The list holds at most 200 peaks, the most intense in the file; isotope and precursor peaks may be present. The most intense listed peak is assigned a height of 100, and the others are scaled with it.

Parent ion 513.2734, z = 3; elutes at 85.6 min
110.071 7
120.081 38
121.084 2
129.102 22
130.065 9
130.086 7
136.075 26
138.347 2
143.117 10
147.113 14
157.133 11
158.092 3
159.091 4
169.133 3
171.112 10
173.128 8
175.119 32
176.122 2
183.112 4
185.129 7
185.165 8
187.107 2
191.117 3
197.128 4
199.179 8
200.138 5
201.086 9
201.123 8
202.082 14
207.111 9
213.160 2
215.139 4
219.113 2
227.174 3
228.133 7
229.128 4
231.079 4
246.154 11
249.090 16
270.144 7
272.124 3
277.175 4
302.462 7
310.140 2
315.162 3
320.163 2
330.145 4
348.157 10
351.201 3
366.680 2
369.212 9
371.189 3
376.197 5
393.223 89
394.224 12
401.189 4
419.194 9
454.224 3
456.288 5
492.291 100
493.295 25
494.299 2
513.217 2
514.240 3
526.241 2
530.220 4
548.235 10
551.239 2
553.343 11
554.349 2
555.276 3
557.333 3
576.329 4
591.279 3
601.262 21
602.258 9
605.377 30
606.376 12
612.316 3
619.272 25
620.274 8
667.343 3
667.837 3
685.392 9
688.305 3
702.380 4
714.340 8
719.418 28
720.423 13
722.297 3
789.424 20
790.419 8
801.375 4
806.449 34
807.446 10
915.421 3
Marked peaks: y(1) +R (175.119) | y(2) +A (246.154) | y(3) +F (393.223) | y(4) +V (492.291) | y(5) +L (605.377) | y(6) +N (719.418) | y(7) +S (806.449) | b(2) +M(ox)T (249.090) | b(3) +V (348.157) | b(4) +A (419.194) | b(5) +E (548.235) | b(6) +A (619.272) | y(1)-NH3 (158.092) | y(2)-NH3 (229.128) | y(3)-NH3 (376.197) | y(7)-NH3 (789.424) | b(2)-H2O (231.079) | b(3)-H2O (330.145) | b(6)-CH4SO (555.276) | b(6)-H2O (601.262) | b(7)-H2O (714.340) | b(8)-H2O (801.375) | b(9)-H2O (915.421) | a(3) (320.163) | a(6) (591.279) | internal VA-CO (143.117) | internal AL-CO (157.133) | internal VA (171.112) | internal TV-CO (173.128) | internal TV-H2O (183.112) | internal AL (185.129) | internal LV-CO (185.165) | internal FA-CO (191.117) | internal NL-CO (200.138) | internal AE (201.086) | internal TV (201.123) | internal SN (202.082) | internal LV (213.160) | internal FA (219.113) | internal NL (228.133) | internal AEA (272.124) | internal VAEA (371.189) | imm(F) (120.081) | imm(F) isotope (121.084) | y(1) isotope (176.122) | y(3) isotope (394.224) | y(4) isotope (493.295) | y(4) 2nd isotope (494.299) | y(5) isotope (606.376) | b(6) isotope (620.274) | y(6) isotope (720.423) | y(7) isotope (807.446)
Sequence: M(ox)TVAEALSNLVFAR
ID confidence: 99%
Mods: oxidation on M1; Matched intensity: 74%; Backbone bonds with an ion: 12 of 13; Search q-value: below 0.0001; Organism: Nasonia vitripennis; Order not shown by the fragments: M1-T2

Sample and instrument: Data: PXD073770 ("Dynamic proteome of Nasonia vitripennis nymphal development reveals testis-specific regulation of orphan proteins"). Taxonomy: Nasonia vitripennis. Proteolysis was carried out with trypsin. Measurements were performed with Q Exactive HF as the instrument.